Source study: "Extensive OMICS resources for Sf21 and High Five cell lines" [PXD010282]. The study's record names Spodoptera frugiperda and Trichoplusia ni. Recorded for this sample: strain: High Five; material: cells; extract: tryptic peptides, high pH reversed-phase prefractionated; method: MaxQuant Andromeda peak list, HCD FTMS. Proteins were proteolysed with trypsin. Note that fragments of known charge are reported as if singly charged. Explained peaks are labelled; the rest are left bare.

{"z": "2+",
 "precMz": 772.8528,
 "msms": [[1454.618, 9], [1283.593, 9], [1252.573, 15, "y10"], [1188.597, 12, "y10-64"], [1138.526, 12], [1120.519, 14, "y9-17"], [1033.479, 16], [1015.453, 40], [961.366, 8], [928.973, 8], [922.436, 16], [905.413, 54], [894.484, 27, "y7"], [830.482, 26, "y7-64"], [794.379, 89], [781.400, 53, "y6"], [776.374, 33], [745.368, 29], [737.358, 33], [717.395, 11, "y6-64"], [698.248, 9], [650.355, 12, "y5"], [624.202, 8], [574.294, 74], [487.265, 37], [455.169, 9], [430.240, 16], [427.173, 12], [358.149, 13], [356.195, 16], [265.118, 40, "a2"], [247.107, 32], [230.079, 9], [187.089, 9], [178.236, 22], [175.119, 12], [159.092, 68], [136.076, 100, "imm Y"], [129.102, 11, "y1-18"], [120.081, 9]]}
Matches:
#1 EYDNEIMDM(+15.99)LKK, good
Modifications: oxidation on M9
Molecular formula: C65H105N15O24S2
Theoretical neutral mass: 1543.6898 Da
Precursor error: +0.8 ppm
Explained intensity: 31%
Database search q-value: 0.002